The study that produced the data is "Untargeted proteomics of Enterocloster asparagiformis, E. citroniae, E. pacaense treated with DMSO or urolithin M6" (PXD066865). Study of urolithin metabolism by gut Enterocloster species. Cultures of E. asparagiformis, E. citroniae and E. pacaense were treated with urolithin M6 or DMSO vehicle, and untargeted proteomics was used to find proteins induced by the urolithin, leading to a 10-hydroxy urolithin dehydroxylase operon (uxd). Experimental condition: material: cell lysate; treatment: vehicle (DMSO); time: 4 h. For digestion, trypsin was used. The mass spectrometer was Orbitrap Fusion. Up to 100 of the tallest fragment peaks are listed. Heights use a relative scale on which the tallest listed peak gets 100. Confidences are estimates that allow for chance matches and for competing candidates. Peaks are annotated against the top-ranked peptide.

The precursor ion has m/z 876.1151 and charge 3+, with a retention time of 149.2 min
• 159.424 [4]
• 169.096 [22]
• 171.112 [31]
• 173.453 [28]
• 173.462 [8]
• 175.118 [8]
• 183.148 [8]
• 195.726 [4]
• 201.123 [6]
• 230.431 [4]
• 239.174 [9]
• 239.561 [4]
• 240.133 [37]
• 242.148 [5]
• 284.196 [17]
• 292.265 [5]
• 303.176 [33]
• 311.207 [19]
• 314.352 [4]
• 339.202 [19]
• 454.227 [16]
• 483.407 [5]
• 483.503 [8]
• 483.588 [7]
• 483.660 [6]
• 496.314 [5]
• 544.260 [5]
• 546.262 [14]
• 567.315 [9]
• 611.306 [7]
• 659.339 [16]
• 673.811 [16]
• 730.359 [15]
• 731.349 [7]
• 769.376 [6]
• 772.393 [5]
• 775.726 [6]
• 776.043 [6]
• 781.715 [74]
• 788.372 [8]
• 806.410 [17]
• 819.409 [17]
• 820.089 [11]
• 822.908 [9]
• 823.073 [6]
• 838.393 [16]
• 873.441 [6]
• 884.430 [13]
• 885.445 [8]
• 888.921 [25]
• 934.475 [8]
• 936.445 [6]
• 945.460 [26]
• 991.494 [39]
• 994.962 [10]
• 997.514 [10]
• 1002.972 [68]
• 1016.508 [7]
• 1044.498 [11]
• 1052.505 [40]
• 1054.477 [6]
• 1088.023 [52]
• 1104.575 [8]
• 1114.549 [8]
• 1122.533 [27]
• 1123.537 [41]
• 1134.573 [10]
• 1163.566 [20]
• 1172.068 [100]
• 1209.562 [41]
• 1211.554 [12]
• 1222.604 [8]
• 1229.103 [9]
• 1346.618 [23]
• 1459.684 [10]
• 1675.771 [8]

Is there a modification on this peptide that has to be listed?
No modifications to list.

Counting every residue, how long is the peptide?
Length: 25 residues.

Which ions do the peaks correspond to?
y1: 175.118
y3: 303.176
y5: 546.262
y6: 659.339
y7: 806.410
y8: 934.475
y9: 991.494
y10: 1122.533
y11: 1209.562
y12: 1346.618
y12++: 673.811
y13: 1459.684
y13++: 730.359
y15: 1675.771
y15++: 838.393
y16++: 888.921
y17++: 945.460
y18++: 1002.972
y19++: 1052.505
y20++: 1088.023
y21++: 1123.537
y22++: 1172.068
y22+++: 781.715
y23+++: 819.409
b2: 171.112
b3: 284.196
y17-H2O++: 936.445
y21-H2O++: 1114.549
y22-NH3++: 1163.566
internal PA: 169.096
internal PAA: 240.133
internal IQ: 242.148
internal PAAV: 339.202
internal PAAVD: 454.227

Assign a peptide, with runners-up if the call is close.
GILPAAVDLTTDLHSMGQFIQDGAR - 99%